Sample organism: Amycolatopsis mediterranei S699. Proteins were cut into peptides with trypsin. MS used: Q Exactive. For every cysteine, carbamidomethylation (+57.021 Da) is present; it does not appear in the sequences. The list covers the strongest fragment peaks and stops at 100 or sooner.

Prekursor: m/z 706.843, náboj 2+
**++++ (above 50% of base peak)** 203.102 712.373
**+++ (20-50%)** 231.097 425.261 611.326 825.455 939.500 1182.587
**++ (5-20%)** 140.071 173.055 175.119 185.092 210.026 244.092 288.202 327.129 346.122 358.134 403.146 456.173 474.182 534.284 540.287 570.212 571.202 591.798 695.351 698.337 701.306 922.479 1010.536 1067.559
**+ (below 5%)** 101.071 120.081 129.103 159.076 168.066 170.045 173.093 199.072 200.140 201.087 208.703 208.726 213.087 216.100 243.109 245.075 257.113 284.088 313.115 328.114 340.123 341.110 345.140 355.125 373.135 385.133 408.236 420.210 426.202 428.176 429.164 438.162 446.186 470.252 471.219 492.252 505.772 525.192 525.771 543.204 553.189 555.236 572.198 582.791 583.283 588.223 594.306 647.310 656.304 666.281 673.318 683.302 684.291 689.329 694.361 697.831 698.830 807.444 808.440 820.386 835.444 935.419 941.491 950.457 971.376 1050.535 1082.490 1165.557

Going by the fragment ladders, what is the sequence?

Precursor m/z = 706.843, charge = 2+, neutral mass = 1411.671 Da.

y series, C-terminal end first, starting from the mass of water plus a proton (19.018):
y1 175.119: +156.101 = R
y2 288.202: +113.083 = L/I
y3 425.261: +137.059 = H
y4 540.287: +115.026 = D
y5 611.326: +71.039 = A
y6 712.373: +101.047 = T
y7 825.455: +113.082 = L/I
y8 939.500: +114.045 = N
y9 1010.536: +71.036 = A
y10 1067.559: +57.023 = G
y11 1182.587: +115.028 = D
What remains between the final y ion and the whole peptide (MH+)? 230.09 = a gap that could be E + T, or M + V

Starting from a proton (1.007), the b series reads from the N-terminus:
b2 231.097: +230.090 = a gap that could be E + T, or M + V
b3 346.122: +115.025 = D
b4 403.146: +57.024 = G
b5 474.182: +71.036 = A
b6 588.223: +114.041 = N
b7 701.306: +113.083 = L/I

These singly charged ions give only part of the sequence: <230.090>DGANLTADHLR. L is written for L/I.

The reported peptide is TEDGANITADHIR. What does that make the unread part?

Gap 230.090 -> TE (230.090)
Whole peptide: calculated 1411.669 Da, measured 1411.671.

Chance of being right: 99%
Assigned peaks:
173.055,int(DG)
173.093,int(TA)
175.119,y1
203.102,a2
213.087,b2-H2O
231.097,b2
243.109,int(GAN)
244.092,int(DGA)
245.075,int(ED)
288.202,y2
328.114,b3-H2O
346.122,b3
358.134,int(DGAN)
373.135,int(EDGA)
385.133,b4-H2O
403.146,b4
408.236,y3-NH3
425.261,y3
446.186,a5
456.173,b5-H2O
470.252,y8++
474.182,b5
505.772,y9++
525.771,y10-NH3++
534.284,y10++
540.287,y4
570.212,b6-H2O
571.202,b6-NH3
582.791,y11-H2O++
583.283,y11-NH3++
588.223,b6
591.798,y11++
611.326,y5
647.310,y12-H2O++
673.318,a7
683.302,b7-H2O
694.361,y6-H2O
695.351,y6-NH3
697.831,p-H2O++
701.306,b7
712.373,y6
807.444,y7-H2O
825.455,y7
922.479,y8-NH3
939.500,y8
1010.536,y9
1050.535,y10-NH3
1067.559,y10
1165.557,y11-NH3
1182.587,y11